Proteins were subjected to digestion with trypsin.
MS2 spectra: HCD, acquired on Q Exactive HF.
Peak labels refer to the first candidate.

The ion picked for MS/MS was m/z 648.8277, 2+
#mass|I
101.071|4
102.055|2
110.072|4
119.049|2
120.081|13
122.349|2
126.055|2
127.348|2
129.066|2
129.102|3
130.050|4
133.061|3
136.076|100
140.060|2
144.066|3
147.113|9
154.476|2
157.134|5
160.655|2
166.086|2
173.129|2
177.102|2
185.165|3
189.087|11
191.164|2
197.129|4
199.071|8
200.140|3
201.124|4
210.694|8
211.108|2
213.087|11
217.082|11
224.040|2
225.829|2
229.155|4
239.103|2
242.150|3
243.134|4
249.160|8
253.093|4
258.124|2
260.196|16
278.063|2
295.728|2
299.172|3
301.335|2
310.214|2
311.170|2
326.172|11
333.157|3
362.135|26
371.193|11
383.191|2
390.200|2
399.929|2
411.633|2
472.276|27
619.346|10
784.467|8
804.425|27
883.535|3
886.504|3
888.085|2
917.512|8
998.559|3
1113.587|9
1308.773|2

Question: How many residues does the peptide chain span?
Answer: Residues: 11.

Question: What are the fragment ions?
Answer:
y1: 147.113
y2: 260.196
y4: 472.276
y5: 619.346
y7: 804.425
y8: 917.512
b2: 217.082
y1-H2O: 129.102
b2-H2O: 199.071
b3-H2O: 362.135
a2: 189.087
PD internal: 213.087
LGQ internal: 299.172
PDI internal: 326.172
GQF internal: 333.157
imm Q: 101.071
imm F: 120.081
imm Y: 136.076

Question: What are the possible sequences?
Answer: DTYLGQFPDIK
P(correct): 99%
Could also be: none in contention

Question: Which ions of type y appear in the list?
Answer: y1, y2, y4, y5, y7 and y8.

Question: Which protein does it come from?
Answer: Amphiphysin (AMPH, P49418), residues 122 to 132; the same sequence is also encoded elsewhere (other genes: 1).

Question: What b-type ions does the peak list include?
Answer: b2.

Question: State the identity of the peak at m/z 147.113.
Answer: At m/z 147.113 the ion is y1, which denotes the last residue (K), charge 1+.